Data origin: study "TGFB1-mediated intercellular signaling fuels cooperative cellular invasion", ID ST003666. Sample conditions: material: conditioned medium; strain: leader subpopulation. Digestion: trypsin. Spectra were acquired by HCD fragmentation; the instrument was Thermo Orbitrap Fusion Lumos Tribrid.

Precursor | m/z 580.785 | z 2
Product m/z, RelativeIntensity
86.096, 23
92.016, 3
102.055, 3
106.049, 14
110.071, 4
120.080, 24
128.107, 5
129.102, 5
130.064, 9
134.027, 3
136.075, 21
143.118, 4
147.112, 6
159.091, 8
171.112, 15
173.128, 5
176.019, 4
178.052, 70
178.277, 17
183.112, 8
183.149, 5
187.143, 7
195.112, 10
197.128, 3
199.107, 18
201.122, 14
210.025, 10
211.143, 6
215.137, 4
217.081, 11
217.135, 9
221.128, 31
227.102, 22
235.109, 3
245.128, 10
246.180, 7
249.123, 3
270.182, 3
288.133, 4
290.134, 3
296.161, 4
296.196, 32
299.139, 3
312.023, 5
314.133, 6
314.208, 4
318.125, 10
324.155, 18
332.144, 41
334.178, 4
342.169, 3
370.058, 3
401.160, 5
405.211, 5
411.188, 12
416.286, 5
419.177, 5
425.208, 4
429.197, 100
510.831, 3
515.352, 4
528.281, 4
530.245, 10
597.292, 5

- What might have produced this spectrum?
  #1 VTIMWTPPES, 99%

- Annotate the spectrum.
  106.049  y1
332.144  y3
429.197  y4
530.245  y5
201.122  b2
314.208  b3
217.081  y2-H2O
314.133  y3-H2O
411.188  y4-H2O
183.112  b2-H2O
296.196  b3-H2O
173.128  a2
296.161  int(TPP)
324.155  int(PPE)
401.160  int(MWT-H2O)
419.177  int(MWT)
86.096  imm(L/I)
102.055  imm(E)
159.091  imm(W)

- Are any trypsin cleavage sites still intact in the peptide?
  No missed sites.

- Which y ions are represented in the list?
  y1, y3, y4 and y5.

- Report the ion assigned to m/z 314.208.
  The ion at m/z 314.208 is b3, corresponding to the first 3 residues (VTI), charge 1+.